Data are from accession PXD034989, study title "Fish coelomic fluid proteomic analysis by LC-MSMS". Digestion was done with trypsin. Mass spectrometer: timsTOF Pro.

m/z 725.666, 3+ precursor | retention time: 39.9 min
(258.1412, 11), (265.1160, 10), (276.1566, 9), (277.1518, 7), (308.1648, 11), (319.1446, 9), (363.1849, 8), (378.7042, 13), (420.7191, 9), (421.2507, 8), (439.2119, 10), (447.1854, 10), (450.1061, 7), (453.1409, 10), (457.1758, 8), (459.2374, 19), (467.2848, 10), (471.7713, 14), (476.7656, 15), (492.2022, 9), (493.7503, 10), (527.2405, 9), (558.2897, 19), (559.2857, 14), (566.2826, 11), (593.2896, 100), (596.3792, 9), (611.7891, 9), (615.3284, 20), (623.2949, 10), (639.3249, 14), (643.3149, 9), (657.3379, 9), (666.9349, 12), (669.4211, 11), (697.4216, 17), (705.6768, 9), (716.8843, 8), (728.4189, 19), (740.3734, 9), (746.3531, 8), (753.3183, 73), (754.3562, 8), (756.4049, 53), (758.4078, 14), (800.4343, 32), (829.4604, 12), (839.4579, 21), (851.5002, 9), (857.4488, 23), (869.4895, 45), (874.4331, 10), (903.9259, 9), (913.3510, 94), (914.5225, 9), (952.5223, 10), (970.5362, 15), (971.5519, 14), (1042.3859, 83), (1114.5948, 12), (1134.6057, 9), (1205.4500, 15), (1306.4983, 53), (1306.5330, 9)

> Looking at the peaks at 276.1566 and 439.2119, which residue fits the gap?
Between the peaks lies a gap of 163.0553, matching tyrosine (Y), for which the residue mass is 163.0633.

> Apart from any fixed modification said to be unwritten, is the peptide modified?
Yes, it is modified: carbamidomethylation on C2, carbamidomethylation on C12 and carbamidomethylation on C13.

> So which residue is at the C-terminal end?
K, lysine.

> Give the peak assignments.
  276.1566 y2
  439.2119 y3
  593.2896 y5
  753.3183 y6
  913.3510 y7
  457.1758 y7(2+)
  1042.3859 y8
  1205.4500 y9
  1306.4983 y10
  459.2374 b4
  657.3379 b6
  756.4049 b7
  378.7042 b7(2+)
  869.4895 b8
  970.5362 b9
  258.1412 y2-H2O
  639.3249 b6-H2O
  952.5223 b9-H2O
  476.7656 b9-H2O(2+)
  558.2897 b10-H2O(2+)
  265.1160 int(TY)
  447.1854 int(PGYE)
  450.1061 int(EC[Carbamidomethyl]C[Carbamidomethyl])
  453.1409 int(YEC[Carbamidomethyl])

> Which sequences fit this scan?
IC[Carbamidomethyl]GKPTVITYEC[Carbamidomethyl]C[Carbamidomethyl]PGYEK, 0.99

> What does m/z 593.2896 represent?
The annotation at m/z 593.2896 is y5, which stands for the last 5 residues (PGYEK), charge 1+.

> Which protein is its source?
Transforming growth factor-beta-induced protein ig-h3 (tgfbi, A0A8C9ZY44, Sander lucioperca), residues 66 to 83.

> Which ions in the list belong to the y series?
y2, y3, y5, y6, y7, y8, y9 and y10.